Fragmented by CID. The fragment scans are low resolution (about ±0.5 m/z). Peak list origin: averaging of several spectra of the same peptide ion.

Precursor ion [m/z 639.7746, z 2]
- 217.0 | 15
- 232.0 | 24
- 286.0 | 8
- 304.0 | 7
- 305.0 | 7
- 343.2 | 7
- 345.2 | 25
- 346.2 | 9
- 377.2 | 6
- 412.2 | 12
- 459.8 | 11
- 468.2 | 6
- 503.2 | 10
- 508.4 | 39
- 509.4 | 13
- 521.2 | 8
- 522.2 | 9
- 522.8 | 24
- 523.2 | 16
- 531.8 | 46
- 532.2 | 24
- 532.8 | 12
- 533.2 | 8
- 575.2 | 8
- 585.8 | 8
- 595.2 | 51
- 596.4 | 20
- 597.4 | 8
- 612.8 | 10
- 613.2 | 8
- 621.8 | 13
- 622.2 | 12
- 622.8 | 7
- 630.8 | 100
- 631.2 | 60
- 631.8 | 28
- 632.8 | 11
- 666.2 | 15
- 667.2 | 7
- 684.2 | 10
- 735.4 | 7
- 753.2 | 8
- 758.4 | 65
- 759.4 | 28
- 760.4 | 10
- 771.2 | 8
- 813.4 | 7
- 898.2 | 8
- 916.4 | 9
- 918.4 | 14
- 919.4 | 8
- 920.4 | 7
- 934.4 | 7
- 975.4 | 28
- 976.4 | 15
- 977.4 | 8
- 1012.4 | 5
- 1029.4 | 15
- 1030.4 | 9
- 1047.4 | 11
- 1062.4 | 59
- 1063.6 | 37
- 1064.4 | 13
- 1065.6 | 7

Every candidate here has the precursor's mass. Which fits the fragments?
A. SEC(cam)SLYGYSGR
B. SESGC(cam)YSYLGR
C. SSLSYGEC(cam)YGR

B
b and y ions that find a matching peak: 7 for A, 17 for B and 5 for C.

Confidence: 99%
Interpreted peaks: 217.0 [b2+] | 232.0 [y2+] | 286.0 [b3-H2O+] | 304.0 [b3+] | 343.2 [b4-H2O+] | 345.2 [y3+] | 459.8 [y7++] | 503.2 [b5-H2O+] | 508.4 [y4+] | 509.4 [y4+ iso1] | 521.2 [b5+] | 531.8 [y9++] | 595.2 [y5+] | 630.8 [precursor-H2O++] | 666.2 [b6-H2O+] | 684.2 [b6+] | 753.2 [b7-H2O+] | 758.4 [y6+] | 759.4 [y6+ iso1] | 771.2 [b7+] | 918.4 [y7+] | 919.4 [y7+ iso1] | 934.4 [b8+] | 975.4 [y8+] | 976.4 [y8+ iso1] | 1029.4 [b9-H2O+] | 1030.4 [b9-H2O+ iso1] | 1047.4 [b9+] | 1062.4 [y9+] | 1063.6 [y9+ iso1]